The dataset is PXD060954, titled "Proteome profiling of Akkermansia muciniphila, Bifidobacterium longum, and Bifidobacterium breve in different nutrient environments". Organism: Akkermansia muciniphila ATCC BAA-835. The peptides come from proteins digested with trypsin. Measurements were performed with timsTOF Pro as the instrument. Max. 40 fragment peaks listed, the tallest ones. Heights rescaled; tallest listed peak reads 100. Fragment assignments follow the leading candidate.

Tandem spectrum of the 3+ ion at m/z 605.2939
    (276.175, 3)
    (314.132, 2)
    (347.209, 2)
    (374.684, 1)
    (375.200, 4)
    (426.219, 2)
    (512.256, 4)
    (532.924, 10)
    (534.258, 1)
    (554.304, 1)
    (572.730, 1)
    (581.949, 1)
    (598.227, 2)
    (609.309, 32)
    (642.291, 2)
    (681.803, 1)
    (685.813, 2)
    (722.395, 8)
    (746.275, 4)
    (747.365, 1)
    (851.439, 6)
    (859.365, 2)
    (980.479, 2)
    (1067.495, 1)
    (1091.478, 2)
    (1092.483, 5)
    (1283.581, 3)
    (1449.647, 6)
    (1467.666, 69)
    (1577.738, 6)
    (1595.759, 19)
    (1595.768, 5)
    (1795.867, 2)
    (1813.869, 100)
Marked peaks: [(375.200, "y3 +AER"), (512.256, "y4 +H"), (609.309, "y5 +P"), (722.395, "y6 +L"), (851.439, "y7 +E"), (426.219, "y7(2+)"), (980.479, "y8 +E"), (1067.495, "y9 +S"), (534.258, "y9(2+)"), (1283.581, "y11 +ES"), (642.291, "y11(2+)"), (685.813, "y12(2+) +S"), (1467.666, "y13 +P"), (1595.768, "y14 +K"), (347.209, "b3 +AFK"), (747.365, "b7"), (1092.483, "b10 +SEE"), (1449.647, "y13-H2O"), (1577.738, "y14-H2O"), (1813.869, "parent"), (314.132, "internal PSE")]
Proposed sequence: AFKPSESSEELPHAER
Estimated probability: 99%
Molecular formula: C78H120N22O28
Matched intensity: 84%
Cleavages seen: 11 of 15
Protein: TPR repeat-containing protein (Amuc_1776, B2UMN8)
Position in protein: 528-543
Neutral mass: 1812.860 Da